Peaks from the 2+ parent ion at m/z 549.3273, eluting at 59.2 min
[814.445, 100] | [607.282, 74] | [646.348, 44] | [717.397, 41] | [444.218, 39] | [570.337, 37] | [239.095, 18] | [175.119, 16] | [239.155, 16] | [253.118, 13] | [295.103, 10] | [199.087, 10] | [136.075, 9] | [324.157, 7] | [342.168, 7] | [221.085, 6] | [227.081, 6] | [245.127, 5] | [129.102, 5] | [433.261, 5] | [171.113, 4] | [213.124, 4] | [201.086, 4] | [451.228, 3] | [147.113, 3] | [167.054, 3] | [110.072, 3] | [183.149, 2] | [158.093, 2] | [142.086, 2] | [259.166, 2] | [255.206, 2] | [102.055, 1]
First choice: VALPFLQPGR
Probability correct: 0.95
Calculated mass: 1096.6393 Da
Error: +0.7 ppm
Intensity explained: 40%
Cleavages seen: 5 of 9
Protein match: Uncharacterized protein (CHLRE_02g117900v5, A0A2K3E3F4)
Taxon: Chlamydomonas reinhardtii
Precursor neutral mass: 1096.640 Da
Peak identities: 175.119 y1, 570.337 y5, 717.397 y6, 814.445 y7, 171.113 b2, 158.093 y1-NH3

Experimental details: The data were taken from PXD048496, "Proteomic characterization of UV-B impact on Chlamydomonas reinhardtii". Sample from Chlamydomonas reinhardtii. Cells disrupted with glass beads; membrane-enriched pellet solubilized in SDS/Laemmli, stacked in NuPAGE gel, in-gel trypsin digestion; nanoLC-MS/MS on a C18 column with 120-min gradient, Q Exactive HF, label-free. Conditions of this sample: material: cells, membrane-enriched pellet; treatment: control (UV-B blocked); time: 16 h; medium: High Salt Medium. The peptides come from proteins digested with trypsin. Acquisition was done on Q Exactive HF.